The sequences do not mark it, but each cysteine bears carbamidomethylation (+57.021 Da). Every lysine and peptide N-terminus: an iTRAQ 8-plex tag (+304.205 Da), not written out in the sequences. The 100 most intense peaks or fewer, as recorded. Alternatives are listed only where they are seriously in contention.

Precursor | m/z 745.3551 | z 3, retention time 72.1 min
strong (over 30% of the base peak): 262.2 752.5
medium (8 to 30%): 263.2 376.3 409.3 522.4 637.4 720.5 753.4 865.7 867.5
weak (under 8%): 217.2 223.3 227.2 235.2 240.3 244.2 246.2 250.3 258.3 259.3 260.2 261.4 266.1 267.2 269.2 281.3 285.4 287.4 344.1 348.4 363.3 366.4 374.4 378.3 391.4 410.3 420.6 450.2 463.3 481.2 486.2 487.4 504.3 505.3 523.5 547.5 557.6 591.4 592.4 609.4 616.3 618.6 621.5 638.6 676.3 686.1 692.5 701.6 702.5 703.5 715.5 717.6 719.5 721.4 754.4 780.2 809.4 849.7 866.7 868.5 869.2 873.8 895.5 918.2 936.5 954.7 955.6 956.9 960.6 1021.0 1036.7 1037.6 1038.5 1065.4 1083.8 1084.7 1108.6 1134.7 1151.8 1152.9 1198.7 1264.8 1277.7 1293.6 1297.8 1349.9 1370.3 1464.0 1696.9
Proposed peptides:
#1 ASQEFSEDGNLDDIFSR, 0.99
Mods: only the fixed ones | Molecular formula: C88[13C]7H144N25[15N]O36 | Cleavages seen: 13 of 16 | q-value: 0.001
Peak annotations:
* 244.2 = y2-H2O
* 262.2 = y2
* 376.3 = b1
* 409.3 = y3
* 410.3 = y3 13C
* 463.3 = b2
* 504.3 = y4-H2O
* 522.4 = y4
* 523.5 = y4 13C
* 637.4 = y5
* 638.6 = y5 13C
* 720.5 = b4
* 721.4 = b4 13C
* 752.5 = y6
* 753.4 = y6 13C
* 865.7 = y7
* 866.7 = y7 13C
* 867.5 = b5
* 868.5 = b5 13C
* 954.7 = b6
* 955.6 = b6 13C
* 1036.7 = y9
* 1083.8 = b7
* 1134.7 = y10-NH3
* 1198.7 = b8

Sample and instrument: Sampled organism(s): Rattus rattus. Sample details: material: INS-1E insulinoma cells; strain: INS-1E. enzyme=trypsin. The spectra come from LTQ Orbitrap Velos, and fragmentation was by CID. Fragment m/z values are accurate only to about 0.5.